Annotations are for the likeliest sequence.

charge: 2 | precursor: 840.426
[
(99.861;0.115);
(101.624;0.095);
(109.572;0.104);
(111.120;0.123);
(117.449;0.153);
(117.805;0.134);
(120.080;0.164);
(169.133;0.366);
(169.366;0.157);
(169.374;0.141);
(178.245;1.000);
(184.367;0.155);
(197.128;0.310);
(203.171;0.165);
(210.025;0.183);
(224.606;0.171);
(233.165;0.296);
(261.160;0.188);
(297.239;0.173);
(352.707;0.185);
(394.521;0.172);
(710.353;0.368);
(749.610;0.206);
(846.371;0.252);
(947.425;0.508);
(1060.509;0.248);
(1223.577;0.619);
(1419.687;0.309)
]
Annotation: 120.080 imm. F | 169.133 internal-PV-CO | 197.128 internal-PV | 233.165 a2 | 261.160 b2 | 710.353 y12(2+) | 846.371 y7 | 947.425 y8 | 1060.509 y9 | 1223.577 y10 | 1419.687 y12
Best match: FIPVYITENM[Oxidation]VGH[Oxidation]K - doubtful
Observed mass: 1678.837 Da

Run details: Sampled organism(s): Prevotella intermedia ATCC 25611 = DSM 20706. Conditions of this sample: strain: ATCC 25611. Protein digestion was performed with trypsin. Note that the instrument was Orbitrap Fusion Lumos.